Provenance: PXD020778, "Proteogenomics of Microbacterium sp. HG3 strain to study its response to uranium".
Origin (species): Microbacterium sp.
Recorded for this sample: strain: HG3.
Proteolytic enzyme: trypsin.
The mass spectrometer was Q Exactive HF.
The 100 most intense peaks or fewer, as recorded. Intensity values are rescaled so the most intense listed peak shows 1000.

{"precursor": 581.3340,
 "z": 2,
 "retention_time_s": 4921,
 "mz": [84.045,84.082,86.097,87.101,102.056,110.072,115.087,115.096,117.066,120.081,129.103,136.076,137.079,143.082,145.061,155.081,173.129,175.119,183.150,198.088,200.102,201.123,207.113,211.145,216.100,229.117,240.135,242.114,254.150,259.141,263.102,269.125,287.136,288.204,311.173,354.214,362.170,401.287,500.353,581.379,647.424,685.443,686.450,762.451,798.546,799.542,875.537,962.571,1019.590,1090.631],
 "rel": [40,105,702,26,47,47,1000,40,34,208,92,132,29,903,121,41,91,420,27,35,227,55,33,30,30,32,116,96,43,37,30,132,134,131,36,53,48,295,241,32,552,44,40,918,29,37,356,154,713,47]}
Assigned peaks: 86.097 (imm L/I); 87.101 (imm L/I isotope); 115.087 (a2+); 117.066 (int(GS-CO)); 120.081 (imm F); 143.082 (b2+); 145.061 (int(GS)); 173.129 (int(SL-CO)); 175.119 (y1+); 198.088 (int(AGS-H2O)); 200.102 (b3+); 201.123 (int(SL)); 216.100 (int(AGS)); 229.117 (int(LD)); 259.141 (a4+); 263.102 (int(DF)); 269.125 (b4-H2O+); 287.136 (b4+); 288.204 (y2+); 362.170 (int(DFV)); 401.287 (y3+); 500.353 (y4+); 647.424 (y5+); 762.451 (y6+); 875.537 (y7+); 962.571 (y8+); 1019.590 (y9+); 1090.631 (y10+)
Best candidate: AAGSLDFVLIR 99%
Modifications: none
Formula: C53H88N14O15
Intensity explained: 87%
Bonds covered: 10 of 10
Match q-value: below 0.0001
Measured neutral mass: 1160.653 Da